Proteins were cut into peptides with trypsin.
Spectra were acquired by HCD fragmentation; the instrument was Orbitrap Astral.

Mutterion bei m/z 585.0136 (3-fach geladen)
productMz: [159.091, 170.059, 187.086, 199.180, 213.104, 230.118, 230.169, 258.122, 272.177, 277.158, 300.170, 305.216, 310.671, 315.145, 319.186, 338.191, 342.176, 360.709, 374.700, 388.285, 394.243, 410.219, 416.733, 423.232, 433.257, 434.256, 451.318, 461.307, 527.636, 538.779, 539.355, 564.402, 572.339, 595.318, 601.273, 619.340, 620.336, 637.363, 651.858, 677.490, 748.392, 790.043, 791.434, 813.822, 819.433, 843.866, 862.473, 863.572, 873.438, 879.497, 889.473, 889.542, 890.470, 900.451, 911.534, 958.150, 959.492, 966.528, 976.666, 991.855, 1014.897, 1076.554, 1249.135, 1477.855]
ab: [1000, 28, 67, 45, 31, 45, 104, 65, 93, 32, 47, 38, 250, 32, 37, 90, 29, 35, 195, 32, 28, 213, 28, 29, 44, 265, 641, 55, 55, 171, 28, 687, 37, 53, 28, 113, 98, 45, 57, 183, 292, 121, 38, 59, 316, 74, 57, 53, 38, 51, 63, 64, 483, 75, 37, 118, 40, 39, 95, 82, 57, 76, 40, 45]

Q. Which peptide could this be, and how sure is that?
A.
1. [+304.2071]-EWQAAWLLK[+304.2071] (firm)

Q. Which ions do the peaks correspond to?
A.
- immonium W, 159.091
- int(AW), 258.122
- int(WL-CO), 272.177
- int(WL), 300.170
- cleaved tag, 305.216
- int(WQ), 315.145
- b(1), 434.256
- y(1), 451.318
- y(2), 564.402
- b(2), 620.336
- y(3), 677.490
- b(3), 748.392
- a(4), 791.434
- b(4), 819.433
- a(5), 862.473
- y(4), 863.572
- b(5)-NH3, 873.438
- b(5), 890.470
- b(6), 1076.554

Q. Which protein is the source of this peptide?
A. Deoxyribose-phosphate aldolase (DERA, Q9Y315), residues 41 to 49.